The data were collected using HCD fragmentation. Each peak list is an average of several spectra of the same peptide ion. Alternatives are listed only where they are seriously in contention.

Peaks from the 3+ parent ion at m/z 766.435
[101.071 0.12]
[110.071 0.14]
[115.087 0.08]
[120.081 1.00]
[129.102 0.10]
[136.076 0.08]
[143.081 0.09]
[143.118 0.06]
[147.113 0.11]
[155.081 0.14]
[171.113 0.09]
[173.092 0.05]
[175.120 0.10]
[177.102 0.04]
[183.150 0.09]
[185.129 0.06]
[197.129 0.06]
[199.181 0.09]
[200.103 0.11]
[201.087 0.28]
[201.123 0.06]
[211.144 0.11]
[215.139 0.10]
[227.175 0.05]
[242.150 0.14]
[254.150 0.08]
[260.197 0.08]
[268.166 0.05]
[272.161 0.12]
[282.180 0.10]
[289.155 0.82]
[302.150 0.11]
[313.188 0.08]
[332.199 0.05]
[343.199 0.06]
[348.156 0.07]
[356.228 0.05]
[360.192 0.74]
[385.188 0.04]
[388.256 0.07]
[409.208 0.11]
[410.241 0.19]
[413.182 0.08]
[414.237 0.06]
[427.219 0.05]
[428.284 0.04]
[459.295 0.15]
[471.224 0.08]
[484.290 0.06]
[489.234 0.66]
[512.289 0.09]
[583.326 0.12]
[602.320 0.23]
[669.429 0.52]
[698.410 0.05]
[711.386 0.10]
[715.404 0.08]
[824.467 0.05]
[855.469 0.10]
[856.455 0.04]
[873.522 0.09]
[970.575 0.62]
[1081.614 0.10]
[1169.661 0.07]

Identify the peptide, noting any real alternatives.
(fo)-IFAELLTGLAAAQPGFPLAQLK - near certain, 99%

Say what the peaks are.
147.113 (y1 +K), 260.197 (y2 +L), 388.256 (y3 +Q), 459.295 (y4 +A), 669.429 (y6 +PL), 873.522 (y8 +GF), 970.575 (y9 +P), 1169.661 (y11 +AQ), 289.155 (b2 +(fo)-IF), 360.192 (b3 +A), 489.234 (b4 +E), 602.320 (b5 +L), 715.404 (b6 +L), 129.102 (y1-H2O), 1081.614 (y10-NH3), 471.224 (b4-H2O), 855.469 (b8-H2O), 332.199 (a3), 115.087 (int. AA-CO), 143.081 (int. AA), 143.118 (int. GL-CO), 155.081 (int. PG), 171.113 (int. GL), 173.092 (int. AE-CO), 183.150 (int. PL-CO), 185.129 (int. LA), 197.129 (int. LT-H2O), 199.181 (int. LL-CO), 200.103 (int. AQ), 201.087 (int. AE), 211.144 (int. PL), 215.139 (int. LT), 227.175 (int. LL), 242.150 (int. QL), 254.150 (int. LTG-H2O), 272.161 (int. LTG), 282.180 (int. PLA), 302.150 (int. PGF), 313.188 (int. LAQ), 343.199 (int. TGLA), 348.156 (int. FAE), 410.241 (int. PLAQ), 512.289 (int. PGFPL), 583.326 (int. PGFPLA), 101.071 (Imm-Q), 120.081 (Imm-F)

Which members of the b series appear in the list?
b2, b3, b4, b5 and b6.

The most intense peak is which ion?
m/z 120.081 is labelled Imm-F, which refers to the immonium ion of phenylalanine.

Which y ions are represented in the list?
y1, y2, y3, y4, y6, y8, y9 and y11.